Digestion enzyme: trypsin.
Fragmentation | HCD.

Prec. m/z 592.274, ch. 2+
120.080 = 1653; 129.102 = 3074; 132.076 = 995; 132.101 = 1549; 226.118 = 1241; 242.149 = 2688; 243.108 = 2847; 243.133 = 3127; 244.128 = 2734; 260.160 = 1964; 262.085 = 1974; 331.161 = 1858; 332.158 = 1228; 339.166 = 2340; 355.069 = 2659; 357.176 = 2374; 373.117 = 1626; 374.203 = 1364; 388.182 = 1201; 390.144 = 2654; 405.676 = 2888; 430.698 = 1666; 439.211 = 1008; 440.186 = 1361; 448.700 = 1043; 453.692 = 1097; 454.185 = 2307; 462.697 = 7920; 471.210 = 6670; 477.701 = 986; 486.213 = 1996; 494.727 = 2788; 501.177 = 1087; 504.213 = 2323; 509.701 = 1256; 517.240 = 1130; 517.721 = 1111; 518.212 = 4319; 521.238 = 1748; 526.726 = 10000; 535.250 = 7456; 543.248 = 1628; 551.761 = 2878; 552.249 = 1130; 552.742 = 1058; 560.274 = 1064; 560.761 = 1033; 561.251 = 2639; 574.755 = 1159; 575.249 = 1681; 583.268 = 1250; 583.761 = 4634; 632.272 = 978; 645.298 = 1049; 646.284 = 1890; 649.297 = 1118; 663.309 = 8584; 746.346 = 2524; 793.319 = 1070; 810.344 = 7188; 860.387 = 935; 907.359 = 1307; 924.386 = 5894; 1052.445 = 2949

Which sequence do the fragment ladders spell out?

The precursor at m/z 592.274, charge 2+, has a neutral mass of 1182.533 Da.

y-ion ladder, read starting at the C-terminus, from H2O plus a proton (19.018):
y1 132.101: +113.083 = L/I
y2 260.160: +128.059 = Q
y3 374.203: +114.043 = N
y4 521.238: +147.035 = M(+15.99)
y5 649.297: +128.059 = Q
Final y -> MH+: 534.24 = a stretch of undetermined residues

For the b series, read from the N-terminus and start from a proton (1.007):
b2 244.128: +243.121 = possibly D + K, or G + W, or R + S
b3 331.161: +87.033 = S
b4 388.182: +57.021 = G
b5 535.250: +147.068 = F
b6 663.309: +128.059 = Q
b7 810.344: +147.035 = M(+15.99)
b8 924.386: +114.042 = N
b9 1052.445: +128.059 = Q
Between the last b ion and the whole peptide (MH+ - H2O): 113.09 = L/I

Partial sequence: {243.121}SGFQM(+15.99)NQL. Any L could be I.

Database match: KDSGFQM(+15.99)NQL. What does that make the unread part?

KD accounts for the 243.121 gap (calc. 243.122).
The peptide's calculated mass is 1182.534 Da.

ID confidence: very high, 99%
Ion assignments: imm(F) at 120.080; y1+ at 132.101; b2-H2O+ at 226.118; y2-H2O+ at 242.149; int(NQ) at 243.108; y2-NH3+ at 243.133; b2+ at 244.128; y2+ at 260.160; int(M(+15.99)N) at 262.085; b3+ at 331.161; b6++ at 332.158; y3-NH3+ at 357.176; y3+ at 374.203; b4+ at 388.182; int(QM(+15.99)N) at 390.144; b7++ at 405.676; b8-H2O++ at 453.692; b8-NH3++ at 454.185; b8++ at 462.697; y4-NH3+ at 504.213; b5-H2O+ at 517.240; b9-H2O++ at 517.721; b9-NH3++ at 518.212; y4+ at 521.238; b9++ at 526.726; b5+ at 535.250; p-CH4SO++ at 560.274; p-H2O++ at 583.268; p-NH3++ at 583.761; y5-NH3+ at 632.272; b6-H2O+ at 645.298; b6-NH3+ at 646.284; y5+ at 649.297; b6+ at 663.309; b7-CH4SO+ at 746.346; b7-NH3+ at 793.319; b7+ at 810.344; b8-CH4SO+ at 860.387; b8-NH3+ at 907.359; b8+ at 924.386; b9+ at 1052.445